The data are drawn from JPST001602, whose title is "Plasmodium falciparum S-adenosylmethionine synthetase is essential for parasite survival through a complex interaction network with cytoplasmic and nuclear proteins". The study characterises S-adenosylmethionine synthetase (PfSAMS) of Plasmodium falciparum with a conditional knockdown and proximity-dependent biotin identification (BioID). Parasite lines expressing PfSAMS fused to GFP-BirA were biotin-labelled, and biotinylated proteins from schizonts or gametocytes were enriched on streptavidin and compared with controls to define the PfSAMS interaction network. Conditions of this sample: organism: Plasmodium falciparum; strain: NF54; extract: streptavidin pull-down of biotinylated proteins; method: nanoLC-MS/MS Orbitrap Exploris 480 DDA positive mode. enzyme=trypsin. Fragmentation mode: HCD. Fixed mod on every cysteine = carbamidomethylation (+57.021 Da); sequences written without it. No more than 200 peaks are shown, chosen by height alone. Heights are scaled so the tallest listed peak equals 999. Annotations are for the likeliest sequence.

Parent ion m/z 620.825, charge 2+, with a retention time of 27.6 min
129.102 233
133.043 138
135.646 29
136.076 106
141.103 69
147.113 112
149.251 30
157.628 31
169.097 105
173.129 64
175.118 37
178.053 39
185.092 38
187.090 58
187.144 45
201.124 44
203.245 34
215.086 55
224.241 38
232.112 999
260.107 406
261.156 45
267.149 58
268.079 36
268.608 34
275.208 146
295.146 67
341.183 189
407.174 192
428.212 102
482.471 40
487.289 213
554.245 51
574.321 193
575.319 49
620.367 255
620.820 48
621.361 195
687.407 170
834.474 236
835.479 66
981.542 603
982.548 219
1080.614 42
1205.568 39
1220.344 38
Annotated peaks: 147.11 y1; 275.21 y2; 487.29 y4; 574.32 y5; 687.41 y6; 834.47 y7; 981.54 y8; 1080.61 y9; 260.11 b2; 407.17 b3; 554.25 b4; 129.10 y1-H2O; 133.04 a1; 232.11 a2; 620.82 parent++; 173.13 internal-IS-CO; 185.09 internal-SP; 201.12 internal-IS; 267.15 internal-FF-CO; 295.15 internal-FF; 341.18 internal-PDK; 428.21 internal-SPDK; 575.32 y5 isotope; 835.48 y7 isotope; 982.55 y8 isotope
Match: CVFFISPDKK
Assignment confidence: 99%
Chemical formula: C58H89N13O15S
Calculated monoisotopic mass: 1239.6322 Da
Intensity explained: 78%
Precursor neutral mass: 1239.635 Da
Order taken from the database: P7-D8